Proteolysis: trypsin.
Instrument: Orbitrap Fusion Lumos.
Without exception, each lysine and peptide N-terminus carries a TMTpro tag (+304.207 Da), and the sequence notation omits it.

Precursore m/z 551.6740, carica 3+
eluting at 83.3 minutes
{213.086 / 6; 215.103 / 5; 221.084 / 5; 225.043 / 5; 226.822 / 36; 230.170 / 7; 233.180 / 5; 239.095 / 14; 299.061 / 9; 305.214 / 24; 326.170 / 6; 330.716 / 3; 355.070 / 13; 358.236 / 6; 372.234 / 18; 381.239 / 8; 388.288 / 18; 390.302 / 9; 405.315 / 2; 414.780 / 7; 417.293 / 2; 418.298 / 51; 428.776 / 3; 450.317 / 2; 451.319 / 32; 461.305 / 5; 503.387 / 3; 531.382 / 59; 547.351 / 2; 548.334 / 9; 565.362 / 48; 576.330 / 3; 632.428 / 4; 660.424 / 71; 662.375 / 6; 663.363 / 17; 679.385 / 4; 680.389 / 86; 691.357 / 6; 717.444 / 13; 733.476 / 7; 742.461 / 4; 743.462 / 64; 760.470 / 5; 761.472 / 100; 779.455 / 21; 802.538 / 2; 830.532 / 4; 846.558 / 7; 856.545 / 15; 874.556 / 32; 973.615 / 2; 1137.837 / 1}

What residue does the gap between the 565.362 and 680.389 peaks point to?
Peak-to-peak difference 115.027; matches aspartate (D), residue mass 115.027.

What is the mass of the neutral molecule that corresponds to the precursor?
Applying (m/z − 1.00728) × 3 yields 1652.000 Da.

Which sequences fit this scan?
LIETLVDNK (99%)

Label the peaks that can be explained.
y1+ = 451.319; y2+ = 565.362; y3+ = 680.389; y4+ = 779.455; b1+ = 418.298; b2+ = 531.382; b3+ = 660.424; b4+ = 761.472; b5+ = 874.556; b6+ = 973.615; y2-H2O+ = 547.351; y2-NH3+ = 548.334; y3-H2O+ = 662.375; y3-NH3+ = 663.363; b4-H2O+ = 743.462; b5-H2O+ = 856.545; a1+ = 390.302; a2+ = 503.387; a3+ = 632.428; a4+ = 733.476; a5+ = 846.558; internal VD = 215.103; cleaved tag = 305.214

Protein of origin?
DNA ligase (ligA, Q6MRL9), residues 478 to 486.

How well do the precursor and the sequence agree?
Compared with the calculated m/z (551.6741), the error amounts to -0.2 ppm.

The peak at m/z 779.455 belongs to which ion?
The peak at m/z 779.455 is assigned to y4+, which represents the last 4 residues (VDNK), charge 1+.